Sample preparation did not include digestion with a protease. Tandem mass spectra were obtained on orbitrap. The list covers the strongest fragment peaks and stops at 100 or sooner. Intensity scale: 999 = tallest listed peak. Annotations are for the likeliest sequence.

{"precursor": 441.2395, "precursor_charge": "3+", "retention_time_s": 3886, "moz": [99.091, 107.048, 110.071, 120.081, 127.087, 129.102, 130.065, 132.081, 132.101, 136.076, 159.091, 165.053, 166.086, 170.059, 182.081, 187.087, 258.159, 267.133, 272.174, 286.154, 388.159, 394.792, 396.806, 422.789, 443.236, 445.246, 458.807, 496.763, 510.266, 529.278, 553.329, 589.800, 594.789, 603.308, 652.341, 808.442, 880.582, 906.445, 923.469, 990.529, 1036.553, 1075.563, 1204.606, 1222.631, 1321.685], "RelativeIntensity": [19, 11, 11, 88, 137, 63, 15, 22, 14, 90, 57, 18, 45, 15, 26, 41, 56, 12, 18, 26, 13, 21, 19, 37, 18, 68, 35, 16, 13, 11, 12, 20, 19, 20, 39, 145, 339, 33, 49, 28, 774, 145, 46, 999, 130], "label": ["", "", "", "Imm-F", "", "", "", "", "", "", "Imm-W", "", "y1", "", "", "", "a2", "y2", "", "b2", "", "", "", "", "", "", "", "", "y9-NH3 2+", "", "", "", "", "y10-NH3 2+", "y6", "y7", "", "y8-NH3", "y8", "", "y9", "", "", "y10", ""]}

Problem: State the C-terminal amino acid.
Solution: F = phenylalanine.

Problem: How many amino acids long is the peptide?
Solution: Number of residues: 11.

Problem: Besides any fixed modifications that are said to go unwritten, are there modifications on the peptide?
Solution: No modification to report.

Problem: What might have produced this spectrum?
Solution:
- VWLDRGTRATF: confident